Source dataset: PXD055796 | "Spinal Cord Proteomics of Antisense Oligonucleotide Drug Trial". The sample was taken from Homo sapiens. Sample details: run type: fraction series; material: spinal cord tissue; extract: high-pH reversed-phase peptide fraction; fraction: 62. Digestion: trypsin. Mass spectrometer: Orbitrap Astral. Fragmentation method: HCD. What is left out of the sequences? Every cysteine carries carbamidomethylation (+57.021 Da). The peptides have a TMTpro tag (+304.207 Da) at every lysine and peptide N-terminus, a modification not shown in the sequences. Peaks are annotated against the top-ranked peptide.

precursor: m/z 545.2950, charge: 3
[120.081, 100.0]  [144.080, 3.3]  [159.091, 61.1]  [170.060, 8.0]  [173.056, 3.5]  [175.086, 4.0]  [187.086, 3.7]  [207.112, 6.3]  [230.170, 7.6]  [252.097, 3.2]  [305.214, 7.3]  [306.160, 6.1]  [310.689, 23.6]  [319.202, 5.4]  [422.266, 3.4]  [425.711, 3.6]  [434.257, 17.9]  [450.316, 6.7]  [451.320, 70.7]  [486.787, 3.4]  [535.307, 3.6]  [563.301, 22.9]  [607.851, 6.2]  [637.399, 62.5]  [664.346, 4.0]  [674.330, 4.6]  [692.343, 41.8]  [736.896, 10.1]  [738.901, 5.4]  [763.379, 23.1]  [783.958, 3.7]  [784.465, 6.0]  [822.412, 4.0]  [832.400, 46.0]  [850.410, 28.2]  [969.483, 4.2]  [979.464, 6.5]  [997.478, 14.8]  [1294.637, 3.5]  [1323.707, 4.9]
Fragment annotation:
  451.320 y1
  637.399 y2
  319.202 y2^2+
  784.465 y3
  434.257 b1
  563.301 b2
  692.343 b3
  763.379 b4
  850.410 b5
  997.478 b6
  310.689 y2-NH3^2+
  674.330 b3-H2O
  832.400 b5-H2O
  979.464 b6-H2O
  535.307 a2
  664.346 a3
  822.412 a5
  969.483 a6
  120.081 imm F
  159.091 imm W
  305.214 cleaved tag
What it could be:
- EEEASFWK	99%
PTMs: only the fixed ones
Chemical formula: C63[13C]14H114N12[15N]4O22
Monoisotopic mass: 1632.8645 Da
Mass error: -0.8 ppm
Share of listed intensity explained: 85%
Bonds covered: 7 of 7
Protein's organism: Homo sapiens
Neutral mass: 1632.863 Da